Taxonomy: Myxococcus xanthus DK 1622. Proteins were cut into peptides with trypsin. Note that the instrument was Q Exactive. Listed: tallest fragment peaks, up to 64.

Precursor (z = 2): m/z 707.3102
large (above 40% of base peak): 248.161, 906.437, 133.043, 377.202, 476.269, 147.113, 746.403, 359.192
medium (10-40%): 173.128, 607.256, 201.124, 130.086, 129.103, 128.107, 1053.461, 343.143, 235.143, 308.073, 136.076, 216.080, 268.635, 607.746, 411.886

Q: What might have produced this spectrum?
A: VTC[+57.0215]M[+15.9949]C[+57.0215]GNVVETK
Confidence: 99%

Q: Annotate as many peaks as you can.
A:
mz,ion
129.103,y1-18
130.086,y1-17
133.043,Imm-C(cam)
147.113,y1
173.128,a2
201.124,b2
248.161,y2
308.073,int(C[+57.0215]M[+15.9949])
343.143,b3-18
359.192,y3-18
377.202,y3
476.269,y4
607.256,y10^2
746.403,y7
906.437,y8
1053.461,y9

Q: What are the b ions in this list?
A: b2.